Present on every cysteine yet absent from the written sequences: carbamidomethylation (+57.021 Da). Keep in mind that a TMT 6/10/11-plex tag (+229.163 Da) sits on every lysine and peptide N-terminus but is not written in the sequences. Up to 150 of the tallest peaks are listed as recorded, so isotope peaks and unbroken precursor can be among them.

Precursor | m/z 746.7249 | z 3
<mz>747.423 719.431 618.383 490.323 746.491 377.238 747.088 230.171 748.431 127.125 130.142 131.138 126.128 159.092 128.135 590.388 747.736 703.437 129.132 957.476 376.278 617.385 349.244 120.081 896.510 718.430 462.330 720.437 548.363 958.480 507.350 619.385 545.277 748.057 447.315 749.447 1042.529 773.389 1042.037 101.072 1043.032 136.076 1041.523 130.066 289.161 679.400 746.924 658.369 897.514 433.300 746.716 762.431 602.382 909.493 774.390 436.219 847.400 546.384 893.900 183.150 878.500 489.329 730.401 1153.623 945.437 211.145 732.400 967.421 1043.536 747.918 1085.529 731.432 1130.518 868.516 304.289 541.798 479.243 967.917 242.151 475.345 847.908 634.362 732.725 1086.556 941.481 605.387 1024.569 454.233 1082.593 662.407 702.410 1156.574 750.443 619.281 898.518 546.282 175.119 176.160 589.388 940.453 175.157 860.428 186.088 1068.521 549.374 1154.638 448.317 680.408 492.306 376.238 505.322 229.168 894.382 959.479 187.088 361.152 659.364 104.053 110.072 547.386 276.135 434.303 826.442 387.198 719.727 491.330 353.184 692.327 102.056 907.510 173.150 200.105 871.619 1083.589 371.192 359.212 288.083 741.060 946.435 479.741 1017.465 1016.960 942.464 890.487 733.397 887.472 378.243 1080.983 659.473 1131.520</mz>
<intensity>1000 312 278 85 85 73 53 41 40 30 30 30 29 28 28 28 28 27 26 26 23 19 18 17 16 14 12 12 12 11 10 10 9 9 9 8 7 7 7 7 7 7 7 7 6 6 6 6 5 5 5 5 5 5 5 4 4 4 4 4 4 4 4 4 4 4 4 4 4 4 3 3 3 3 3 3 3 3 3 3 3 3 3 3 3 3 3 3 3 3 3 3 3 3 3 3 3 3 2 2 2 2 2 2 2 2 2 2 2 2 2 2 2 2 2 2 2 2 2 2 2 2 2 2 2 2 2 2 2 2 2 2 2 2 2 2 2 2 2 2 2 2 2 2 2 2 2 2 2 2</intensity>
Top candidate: VYIGSFWAQPLQNTDNR
Confidence: 90%
Calculated mass: 2237.1432 Da
Mass error: +4.3 ppm
Intensity explained: 14%
Bond coverage: 12 of 16
From protein: EH-domain containing 4 (Ehd4, Q8R3Z7)
Neutral mass: 2237.153 Da
Peak identities:
* 101.072 = imm. Q
* 120.081 = imm. F
* 126.128 = tag reporter
* 127.125 = tag reporter
* 128.135 = tag reporter
* 129.132 = tag reporter
* 130.142 = tag reporter
* 131.138 = tag reporter
* 136.076 = imm. Y
* 159.092 = imm. W
* 175.119 = y_1
* 230.171 = intact tag
* 289.161 = y_2
* 479.243 = y_8 2+
* 479.741 = y_8 2+ M+1
* 492.306 = b_2
* 605.387 = b_3
* 619.281 = y_5
* 662.407 = b_4
* 731.432 = b_5-H2O
* 741.060 = p-NH3 3+
* 749.447 = b_5
* 860.428 = y_7
* 868.516 = a_6
* 878.500 = b_6-H2O
* 896.510 = b_6
* 897.514 = b_6 M+1
* 898.518 = b_6 M+2
* 940.453 = y_8-NH3
* 957.476 = y_8
* 958.480 = y_8 M+1
* 959.479 = y_8 M+2
* 1068.521 = y_9-NH3
* 1082.593 = b_7
* 1083.589 = b_7 M+1
* 1085.529 = y_9
* 1153.623 = b_8
* 1156.574 = y_10

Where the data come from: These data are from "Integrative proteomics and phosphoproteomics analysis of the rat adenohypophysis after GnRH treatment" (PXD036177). Sampled organism(s): Rattus norvegicus. The sample: material: adenohypophysis; multiplexed conditions: negative control and GnRH (gonadorelin) treated. Protease for the digest: trypsin. Mass spectrometer Q Exactive HF, fragmentation HCD.